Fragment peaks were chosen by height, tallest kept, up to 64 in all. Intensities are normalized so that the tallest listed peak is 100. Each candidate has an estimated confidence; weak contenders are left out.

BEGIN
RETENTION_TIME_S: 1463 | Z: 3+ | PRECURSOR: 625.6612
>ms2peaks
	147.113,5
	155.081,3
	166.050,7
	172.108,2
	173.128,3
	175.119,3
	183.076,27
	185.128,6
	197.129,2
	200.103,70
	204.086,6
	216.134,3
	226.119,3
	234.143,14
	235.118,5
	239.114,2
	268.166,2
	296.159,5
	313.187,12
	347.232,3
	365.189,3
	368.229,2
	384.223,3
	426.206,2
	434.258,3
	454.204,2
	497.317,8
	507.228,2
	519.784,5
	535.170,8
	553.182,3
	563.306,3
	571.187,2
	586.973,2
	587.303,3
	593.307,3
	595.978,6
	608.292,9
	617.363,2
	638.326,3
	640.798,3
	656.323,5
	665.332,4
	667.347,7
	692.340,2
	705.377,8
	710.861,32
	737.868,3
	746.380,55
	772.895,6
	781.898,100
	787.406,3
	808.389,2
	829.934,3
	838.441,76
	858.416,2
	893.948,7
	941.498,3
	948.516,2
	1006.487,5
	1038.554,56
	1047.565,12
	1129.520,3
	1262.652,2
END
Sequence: AQIAASASHPHVAAESLSK
Estimated probability: 0.99
Molecular formula: C80H131N25O27
Calculated mass: 1873.9646 Da
Mass error: -1.5 ppm
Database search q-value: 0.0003
Marked peaks:
147.113	y1
172.108	a2
183.076	b2-NH3
185.128	internal IA
200.103	b2
216.134	y2-H2O
234.143	y2
235.118	internal HP
296.159	b3-NH3
313.187	b3
347.232	y3
384.223	b4
434.258	y4
519.784	y10^2+
563.306	y5
667.347	y13^2+
705.377	y7
710.861	y14^2+
737.868	y15-NH3^2+
746.380	y15^2+
772.895	y16-H2O^2+
781.898	y16^2+
829.934	y17-NH3^2+
838.441	y17^2+
893.948	y18-NH3^2+
941.498	y9
1038.554	y10
1262.652	y12

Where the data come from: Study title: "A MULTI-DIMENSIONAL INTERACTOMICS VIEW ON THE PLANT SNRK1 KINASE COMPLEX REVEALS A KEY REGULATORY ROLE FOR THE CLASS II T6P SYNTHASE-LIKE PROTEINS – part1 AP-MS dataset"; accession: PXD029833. Sample species: Arabidopsis thaliana. The peptides come from proteins digested with trypsin.